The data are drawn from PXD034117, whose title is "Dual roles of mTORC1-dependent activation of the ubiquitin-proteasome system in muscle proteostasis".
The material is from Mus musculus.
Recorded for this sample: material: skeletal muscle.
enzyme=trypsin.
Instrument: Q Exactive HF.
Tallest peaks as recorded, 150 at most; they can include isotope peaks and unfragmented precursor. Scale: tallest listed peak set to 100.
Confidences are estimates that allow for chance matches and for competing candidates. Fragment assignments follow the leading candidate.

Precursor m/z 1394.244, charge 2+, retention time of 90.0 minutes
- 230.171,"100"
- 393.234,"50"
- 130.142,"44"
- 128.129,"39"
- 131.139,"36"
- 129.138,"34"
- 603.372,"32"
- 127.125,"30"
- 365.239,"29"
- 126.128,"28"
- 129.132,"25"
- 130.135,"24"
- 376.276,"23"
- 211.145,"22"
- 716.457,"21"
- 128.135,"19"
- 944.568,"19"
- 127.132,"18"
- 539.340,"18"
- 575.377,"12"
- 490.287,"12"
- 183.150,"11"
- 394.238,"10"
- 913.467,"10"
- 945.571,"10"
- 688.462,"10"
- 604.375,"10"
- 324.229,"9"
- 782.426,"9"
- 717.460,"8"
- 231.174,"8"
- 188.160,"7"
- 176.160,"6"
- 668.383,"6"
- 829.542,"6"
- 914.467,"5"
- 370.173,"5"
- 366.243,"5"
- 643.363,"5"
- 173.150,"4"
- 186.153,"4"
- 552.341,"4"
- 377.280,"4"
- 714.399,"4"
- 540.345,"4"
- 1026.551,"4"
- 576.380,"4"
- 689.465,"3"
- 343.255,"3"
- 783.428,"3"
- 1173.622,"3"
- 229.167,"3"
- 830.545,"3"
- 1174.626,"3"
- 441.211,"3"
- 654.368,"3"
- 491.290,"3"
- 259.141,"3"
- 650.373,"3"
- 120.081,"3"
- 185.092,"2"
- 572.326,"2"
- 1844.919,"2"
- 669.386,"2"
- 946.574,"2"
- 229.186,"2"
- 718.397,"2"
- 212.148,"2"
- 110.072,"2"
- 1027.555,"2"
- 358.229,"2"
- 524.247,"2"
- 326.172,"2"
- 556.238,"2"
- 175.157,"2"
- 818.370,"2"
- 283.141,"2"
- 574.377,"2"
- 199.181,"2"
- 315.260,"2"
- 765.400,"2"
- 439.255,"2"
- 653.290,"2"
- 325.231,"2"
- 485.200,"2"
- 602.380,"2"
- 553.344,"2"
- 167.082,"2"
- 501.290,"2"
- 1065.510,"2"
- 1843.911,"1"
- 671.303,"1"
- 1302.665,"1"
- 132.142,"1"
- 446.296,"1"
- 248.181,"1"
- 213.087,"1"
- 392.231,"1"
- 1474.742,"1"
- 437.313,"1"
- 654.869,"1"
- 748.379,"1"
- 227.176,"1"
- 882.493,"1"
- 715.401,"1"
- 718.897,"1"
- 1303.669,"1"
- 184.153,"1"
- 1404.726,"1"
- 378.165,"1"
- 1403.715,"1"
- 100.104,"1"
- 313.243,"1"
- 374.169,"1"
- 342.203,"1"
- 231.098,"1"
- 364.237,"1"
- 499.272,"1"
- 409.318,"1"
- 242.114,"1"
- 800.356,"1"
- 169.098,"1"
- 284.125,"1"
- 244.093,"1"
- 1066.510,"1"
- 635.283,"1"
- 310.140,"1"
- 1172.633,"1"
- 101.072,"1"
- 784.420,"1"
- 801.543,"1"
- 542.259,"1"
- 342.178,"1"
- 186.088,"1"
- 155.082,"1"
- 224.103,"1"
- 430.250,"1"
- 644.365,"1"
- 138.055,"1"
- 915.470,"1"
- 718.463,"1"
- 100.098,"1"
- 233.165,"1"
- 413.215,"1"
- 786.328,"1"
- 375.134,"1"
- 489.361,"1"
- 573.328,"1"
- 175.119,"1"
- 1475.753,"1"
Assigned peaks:
230.171  whole tag
393.234  b1
130.142  reporter ion
128.129  reporter ion
131.139  reporter ion
129.138  reporter ion
603.372  b3
127.125  reporter ion
365.239  a1
126.128  reporter ion
129.132  reporter ion
130.135  reporter ion
376.276  y1
211.145  internal-PL
716.457  b4
128.135  reporter ion
944.568  b6
127.132  reporter ion
539.340  y2
575.377  a3
490.287  b2
183.150  internal-PL-CO
394.238  b1 isotope
913.467  y5
945.571  b6 isotope
688.462  a4
604.375  b3 isotope
324.229  internal-PLI
782.426  y4
717.460  b4 isotope
231.174  whole tag isotope
668.383  y3
829.542  b5
914.467  y5 isotope
370.173  internal-PSGQ
366.243  a1 isotope
552.341  internal-PLIID
377.280  y1 isotope
540.345  y2 isotope
1026.551  y6
576.380  a3 isotope
689.465  a4 isotope
783.428  y4 isotope
1173.622  y7
830.545  b5 isotope
1174.626  y7 isotope
441.211  internal-PSGQA
491.290  b2 isotope
650.373  y3-H2O
120.081  imm F
185.092  internal-PS
1844.919  y14 isotope
669.386  y3 isotope
946.574  b6 2nd isotope
212.148  internal-PL isotope
1027.555  y6 isotope
326.172  internal-IDP
199.181  internal-LI-CO
765.400  y4-NH3
439.255  internal-IIDP
325.231  internal-PLI isotope
553.344  internal-PLIID isotope
167.082  internal-PS-H2O
1843.911  y14
1302.665  y8
132.142  reporter ion isotope
213.087  internal-DP
1474.742  y10
437.313  internal-PLII
227.176  internal-LI
1303.669  y8 isotope
184.153  internal-PL-CO isotope
1404.726  y9 isotope
378.165  internal-TEF
1403.715  y9
342.203  internal-IID
231.098  internal-TE
242.114  internal-PSG
244.093  internal-NE
101.072  imm Q
801.543  a5
542.259  internal-PSGQAT
186.088  internal-GQ
224.103  internal-PSG-H2O
915.470  y5 2nd isotope
718.463  b4 2nd isotope
375.134  internal-MNE
1475.753  y10 isotope
Interpretation: [+229.1629]-YPLIIDPSGQATEFIMNEYK[+229.1629] (prob. 99%)
PTMs: a TMT 6/10/11-plex tag on the N-terminus and a TMT 6/10/11-plex tag on K20
Formula: C123[13C]8H201N25[15N]2O37S
Monoisotopic mass: 2786.4606 Da
Intensity explained: 88%
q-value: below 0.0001
Protein: Cytoplasmic dynein 1 heavy chain 1 (Dync1h1, Q9JHU4)
Protein positions: 3584-3603
Organism: Mus musculus